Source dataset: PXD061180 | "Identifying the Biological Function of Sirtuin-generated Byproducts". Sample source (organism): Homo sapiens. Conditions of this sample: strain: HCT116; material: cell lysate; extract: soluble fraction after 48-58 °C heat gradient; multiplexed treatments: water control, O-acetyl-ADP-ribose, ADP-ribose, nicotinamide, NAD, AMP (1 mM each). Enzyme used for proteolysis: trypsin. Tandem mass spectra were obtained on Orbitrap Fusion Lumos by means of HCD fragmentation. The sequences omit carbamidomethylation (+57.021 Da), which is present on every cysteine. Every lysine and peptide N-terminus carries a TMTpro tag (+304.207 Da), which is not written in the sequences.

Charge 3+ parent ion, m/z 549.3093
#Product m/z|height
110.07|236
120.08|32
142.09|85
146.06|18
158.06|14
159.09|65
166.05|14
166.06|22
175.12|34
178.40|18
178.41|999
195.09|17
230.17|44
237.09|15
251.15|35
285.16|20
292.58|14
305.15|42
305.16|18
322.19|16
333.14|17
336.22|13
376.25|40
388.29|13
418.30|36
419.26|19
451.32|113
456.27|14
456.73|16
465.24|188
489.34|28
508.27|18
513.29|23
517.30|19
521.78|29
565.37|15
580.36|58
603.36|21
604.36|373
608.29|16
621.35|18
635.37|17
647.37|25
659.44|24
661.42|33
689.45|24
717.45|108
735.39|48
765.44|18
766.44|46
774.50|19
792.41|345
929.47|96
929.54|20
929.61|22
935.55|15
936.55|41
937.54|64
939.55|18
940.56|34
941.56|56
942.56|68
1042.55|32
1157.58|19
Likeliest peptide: ALDIHGNLWFR
P(correct): 0.99
Elemental formula: C71[13C]7H117N19[15N]2O18 | Theoretical neutral mass: 1644.9061 Da | Explained intensity: 47% | Cleavages seen: 10 of 10 | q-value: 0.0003 | Termini: one end was not made by the enzyme | Order not shown by the fragments: none
Interpreted peaks:
immonium H: 110.07
immonium F: 120.08
immonium W: 159.09
y1+: 175.12
int(HG): 195.09
int(IH): 251.15
int(GNL): 285.16
y2-NH3+: 305.16
y2+: 322.19
b1+: 376.25
b6++: 456.27
y7-NH3++: 456.73
y7++: 465.24
b2+: 489.34
y3+: 508.27
b7++: 513.29
y8++: 521.78
b3+: 604.36
y4+: 621.35
a4+: 689.45
b4+: 717.45
y5+: 735.39
y6+: 792.41
y7+: 929.47
y8+: 1042.55
y9+: 1157.58